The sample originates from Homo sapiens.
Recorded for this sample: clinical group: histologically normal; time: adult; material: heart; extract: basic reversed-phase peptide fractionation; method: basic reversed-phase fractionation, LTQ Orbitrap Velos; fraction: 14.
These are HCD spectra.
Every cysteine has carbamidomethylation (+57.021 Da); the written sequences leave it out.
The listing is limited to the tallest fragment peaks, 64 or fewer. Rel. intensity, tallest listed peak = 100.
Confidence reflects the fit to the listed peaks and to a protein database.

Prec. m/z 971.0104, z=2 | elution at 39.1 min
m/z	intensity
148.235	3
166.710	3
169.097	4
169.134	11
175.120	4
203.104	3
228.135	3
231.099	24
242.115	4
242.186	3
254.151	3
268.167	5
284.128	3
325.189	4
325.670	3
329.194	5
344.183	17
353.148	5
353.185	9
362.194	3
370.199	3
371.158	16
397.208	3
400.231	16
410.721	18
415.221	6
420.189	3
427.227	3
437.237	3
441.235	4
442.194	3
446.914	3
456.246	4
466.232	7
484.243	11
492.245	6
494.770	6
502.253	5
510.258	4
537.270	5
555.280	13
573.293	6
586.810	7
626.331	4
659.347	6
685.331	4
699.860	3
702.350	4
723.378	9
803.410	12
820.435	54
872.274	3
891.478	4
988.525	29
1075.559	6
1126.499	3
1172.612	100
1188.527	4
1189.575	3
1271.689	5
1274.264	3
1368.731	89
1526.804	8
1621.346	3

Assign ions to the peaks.
y12 = 1172.61, y14 = 1368.73, y8 = 820.44, y10 = 988.53, b2 = 231.10, b3 = 344.18, y4 = 400.23, b6-H2O = 555.28, y8-NH3 = 803.41, b5-H2O = 484.24, y7 = 723.38, internal PSPA = 353.19, y16 = 1526.80, y12²⁺ = 586.81, y11 = 1075.56, y10²⁺ = 494.77, b4 = 415.22, internal PPPEA = 492.25, b6 = 573.29, y3 = 329.19, internal APV = 268.17, y13 = 1271.69, b5 = 502.25, internal AP = 169.10, y6 = 626.33, y9 = 891.48, b4-H2O = 397.21, a2 = 203.10

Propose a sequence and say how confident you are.
TELASAPVPSPAPPPEAPRG
Confidence: near certain, 99%
Could also be: none found

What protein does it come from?
Synaptopodin 2-like protein (SYNPO2L, Q9H987), residues 922 to 941.

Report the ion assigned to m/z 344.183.
What appears at m/z 344.183 is b3, namely the first 3 residues (TEL), charge 1+.